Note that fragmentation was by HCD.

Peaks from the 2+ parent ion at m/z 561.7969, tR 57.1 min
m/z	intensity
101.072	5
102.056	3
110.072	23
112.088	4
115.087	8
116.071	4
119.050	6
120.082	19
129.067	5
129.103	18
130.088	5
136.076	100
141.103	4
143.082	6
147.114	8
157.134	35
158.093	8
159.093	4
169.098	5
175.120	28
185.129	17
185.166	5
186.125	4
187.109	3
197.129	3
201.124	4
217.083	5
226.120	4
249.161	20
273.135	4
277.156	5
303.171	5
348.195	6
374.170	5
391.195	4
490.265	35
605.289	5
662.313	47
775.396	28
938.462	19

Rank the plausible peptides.
ALYLGDVSER, 0.99

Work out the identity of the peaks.
102.056,imm. E
112.088,imm. R-NH3
136.076,imm. Y
157.134,a2
158.093,y1-NH3
169.098,int VS-H2O
175.120,y1
185.129,b2
187.109,int VS
217.083,int SE
249.161,int LY-CO
277.156,int LY
348.195,b3
374.170,y3-NH3
391.195,y3
490.265,y4
605.289,y5
662.313,y6
775.396,y7
938.462,y8

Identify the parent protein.
Coatomer subunit alpha (COPA, P53621), residues 736 to 745.

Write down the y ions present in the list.
y1, y3, y4, y5, y6, y7 and y8.

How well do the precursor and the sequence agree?
The calculated m/z equals 561.7931; accordingly, the error equals +6.7 ppm.

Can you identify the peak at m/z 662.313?
What appears at m/z 662.313 is y6, namely the last 6 residues (GDVSER), charge 1+.